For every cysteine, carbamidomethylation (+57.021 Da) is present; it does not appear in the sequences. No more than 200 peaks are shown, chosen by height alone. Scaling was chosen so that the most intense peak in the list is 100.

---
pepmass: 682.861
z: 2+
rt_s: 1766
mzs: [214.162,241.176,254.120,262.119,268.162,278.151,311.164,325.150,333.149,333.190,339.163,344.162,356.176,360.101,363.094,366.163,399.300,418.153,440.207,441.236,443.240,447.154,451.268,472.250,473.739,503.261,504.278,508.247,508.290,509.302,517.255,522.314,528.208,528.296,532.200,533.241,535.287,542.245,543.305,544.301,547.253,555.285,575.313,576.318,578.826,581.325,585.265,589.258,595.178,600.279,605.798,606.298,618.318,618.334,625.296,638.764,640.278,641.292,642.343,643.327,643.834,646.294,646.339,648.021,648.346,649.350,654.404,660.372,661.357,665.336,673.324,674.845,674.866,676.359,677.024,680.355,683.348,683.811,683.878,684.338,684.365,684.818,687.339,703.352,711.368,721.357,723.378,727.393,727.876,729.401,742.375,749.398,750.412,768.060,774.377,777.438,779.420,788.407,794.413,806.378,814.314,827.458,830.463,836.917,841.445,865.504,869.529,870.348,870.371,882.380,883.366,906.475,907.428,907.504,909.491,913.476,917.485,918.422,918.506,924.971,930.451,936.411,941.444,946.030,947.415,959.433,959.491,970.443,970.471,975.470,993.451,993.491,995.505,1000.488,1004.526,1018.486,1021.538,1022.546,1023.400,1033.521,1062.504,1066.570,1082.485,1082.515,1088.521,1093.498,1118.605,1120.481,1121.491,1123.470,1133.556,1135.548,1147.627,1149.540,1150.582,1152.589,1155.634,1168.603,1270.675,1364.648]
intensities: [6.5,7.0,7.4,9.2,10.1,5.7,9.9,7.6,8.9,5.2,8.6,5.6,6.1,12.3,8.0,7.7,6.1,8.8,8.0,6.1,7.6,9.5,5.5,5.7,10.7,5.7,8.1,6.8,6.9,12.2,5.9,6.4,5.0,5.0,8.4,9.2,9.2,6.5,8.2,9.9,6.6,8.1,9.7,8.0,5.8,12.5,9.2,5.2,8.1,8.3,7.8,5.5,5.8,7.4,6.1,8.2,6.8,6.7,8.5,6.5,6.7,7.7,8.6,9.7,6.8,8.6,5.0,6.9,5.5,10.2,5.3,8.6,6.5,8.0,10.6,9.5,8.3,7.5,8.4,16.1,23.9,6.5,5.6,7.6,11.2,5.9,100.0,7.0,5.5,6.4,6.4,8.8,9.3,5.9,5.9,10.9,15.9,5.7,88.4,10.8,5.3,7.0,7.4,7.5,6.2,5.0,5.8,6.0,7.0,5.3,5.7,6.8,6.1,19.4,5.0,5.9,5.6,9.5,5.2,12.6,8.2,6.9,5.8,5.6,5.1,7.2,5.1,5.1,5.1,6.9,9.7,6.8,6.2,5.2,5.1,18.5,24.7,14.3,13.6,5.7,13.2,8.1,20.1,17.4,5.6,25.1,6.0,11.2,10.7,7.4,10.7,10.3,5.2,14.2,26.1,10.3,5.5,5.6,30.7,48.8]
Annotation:
- 451.268: y3
- 508.290: y4
- 723.378: y6
- 794.413: y7
- 907.504: y8
- 1021.538: y9
- 1150.582: y10
- 642.343: b6
- 1133.556: y10-NH3
- 711.368: b7-H2O
- 1022.546: y9+i
Rank 1: TLENLASQGYIR
Chance of being right: 99%
Mods: none | Chemical formula: C59H97N17O20 | Bonds covered: 7 of 11 | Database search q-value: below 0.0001 | Protein: UvrABC system protein A (uvrA, Q8X5U9) | Taxon: Escherichia coli | Measured neutral mass: 1363.707 Da

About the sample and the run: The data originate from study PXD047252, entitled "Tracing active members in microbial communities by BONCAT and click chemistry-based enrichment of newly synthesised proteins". Species in the dataset: Saccharomyces cerevisiae and Escherichia coli str. K-12 substr. W3110. Recorded for this sample: extract: newly synthesised protein eluate (amino acid-blocked streptavidin beads). The proteins were cleaved with trypsin. The instrument was Bruker Daltonics timsTOF series.